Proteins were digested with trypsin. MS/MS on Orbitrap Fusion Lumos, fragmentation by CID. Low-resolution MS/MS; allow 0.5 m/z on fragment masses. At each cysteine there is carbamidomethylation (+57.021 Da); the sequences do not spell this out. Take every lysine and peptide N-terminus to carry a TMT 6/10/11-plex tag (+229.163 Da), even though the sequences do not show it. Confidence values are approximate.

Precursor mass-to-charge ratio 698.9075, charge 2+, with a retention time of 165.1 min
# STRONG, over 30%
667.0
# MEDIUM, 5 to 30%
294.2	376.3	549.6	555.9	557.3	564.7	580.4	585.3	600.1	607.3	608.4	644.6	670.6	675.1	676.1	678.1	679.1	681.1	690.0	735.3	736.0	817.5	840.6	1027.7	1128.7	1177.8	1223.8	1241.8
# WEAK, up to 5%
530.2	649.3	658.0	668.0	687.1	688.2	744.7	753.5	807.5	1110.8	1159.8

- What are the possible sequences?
  * VLDIM[+15.9949]PLTLH (99%)

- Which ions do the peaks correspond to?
  580.4 y5, 840.6 y7, 557.3 b3, 670.6 b4, 817.5 b5, 1027.7 b7, 1128.7 b8, 1241.8 b9, 1110.8 b8-H2O, 1223.8 b9-H2O, 690.0 precursor-H2O²⁺

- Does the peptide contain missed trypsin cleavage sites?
  None present.

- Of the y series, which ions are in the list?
  y5 and y7.

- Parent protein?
  ATP-dependent RNA helicase DDX24 (DDX24, Q9GZR7), residues 609 to 618.

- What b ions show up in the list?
  b3, b4, b5, b7, b8 and b9.